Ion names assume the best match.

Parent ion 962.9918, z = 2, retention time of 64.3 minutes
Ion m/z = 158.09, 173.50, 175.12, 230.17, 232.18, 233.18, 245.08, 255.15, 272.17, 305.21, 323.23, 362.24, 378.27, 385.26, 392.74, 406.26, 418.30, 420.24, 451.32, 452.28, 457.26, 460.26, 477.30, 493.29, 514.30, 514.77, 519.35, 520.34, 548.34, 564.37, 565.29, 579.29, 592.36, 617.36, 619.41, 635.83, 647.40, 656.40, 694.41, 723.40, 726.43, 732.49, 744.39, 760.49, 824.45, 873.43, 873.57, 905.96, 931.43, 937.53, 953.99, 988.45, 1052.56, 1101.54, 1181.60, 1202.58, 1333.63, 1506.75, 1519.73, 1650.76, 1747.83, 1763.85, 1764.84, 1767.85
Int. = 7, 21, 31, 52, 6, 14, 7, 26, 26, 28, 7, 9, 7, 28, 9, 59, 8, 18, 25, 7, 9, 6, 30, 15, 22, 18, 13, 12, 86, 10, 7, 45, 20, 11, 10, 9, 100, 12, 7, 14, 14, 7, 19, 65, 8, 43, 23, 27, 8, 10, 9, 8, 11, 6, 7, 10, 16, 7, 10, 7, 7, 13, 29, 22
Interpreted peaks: y1-NH3 = 158.09; y1 = 175.12; y2-NH3 = 255.15; y2 = 272.17; intact tag = 305.21; a1 = 378.27; y3 = 385.26; b1 = 406.26; b2 = 493.29; y4 = 514.30; a3 = 564.37; b3 = 592.36; b4 = 723.40; y6 = 744.39; b5 = 824.45; y7 = 873.43; b6 = 937.53; precursor-H2O 2+ = 953.99; y8 = 988.45; b7 = 1052.56; y9 = 1101.54; b8 = 1181.60; y10 = 1202.58; y11 = 1333.63; y13 = 1519.73
Matches:
* [+304.2071]-TSVMTLDETEELPR: 0.99
Modifications: a TMTpro tag on the N-terminus; Elemental formula: C75[13C]7H138N18[15N]2O30S; Calculated monoisotopic mass: 1923.9784 Da; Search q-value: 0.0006; Species: Rattus norvegicus; Neutral mass: 1923.969 Da; Residues the ladder does not order: T9-E10

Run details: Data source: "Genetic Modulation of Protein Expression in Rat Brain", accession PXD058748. The sample is from Rattus norvegicus. Sample conditions: material: whole brain. Peptides were generated by digestion with trypsin. Note that the data were acquired on Orbitrap Fusion with HCD fragmentation.